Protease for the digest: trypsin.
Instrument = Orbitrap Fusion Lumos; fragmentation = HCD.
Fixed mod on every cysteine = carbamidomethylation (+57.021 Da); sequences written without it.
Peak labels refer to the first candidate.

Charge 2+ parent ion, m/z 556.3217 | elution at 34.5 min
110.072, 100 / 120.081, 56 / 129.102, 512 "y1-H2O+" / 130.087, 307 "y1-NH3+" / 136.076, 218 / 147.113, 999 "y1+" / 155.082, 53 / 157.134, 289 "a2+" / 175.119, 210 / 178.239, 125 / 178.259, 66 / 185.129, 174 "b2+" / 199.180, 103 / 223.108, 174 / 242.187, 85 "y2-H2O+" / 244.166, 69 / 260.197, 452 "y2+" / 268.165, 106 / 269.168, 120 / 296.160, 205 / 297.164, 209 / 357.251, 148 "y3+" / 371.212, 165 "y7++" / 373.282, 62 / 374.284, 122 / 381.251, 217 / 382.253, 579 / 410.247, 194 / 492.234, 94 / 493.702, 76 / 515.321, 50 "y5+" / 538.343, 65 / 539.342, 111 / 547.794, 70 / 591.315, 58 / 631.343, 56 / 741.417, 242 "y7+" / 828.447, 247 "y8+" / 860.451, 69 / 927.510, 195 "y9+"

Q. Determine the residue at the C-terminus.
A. Lysine, K.

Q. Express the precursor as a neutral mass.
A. Applying (m/z − 1.00728) × 2 yields 1110.629 Da.

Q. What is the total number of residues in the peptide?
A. Peptide length = 11 residues.

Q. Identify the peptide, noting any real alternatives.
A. AIVSPESAPIK (near certain, 99%)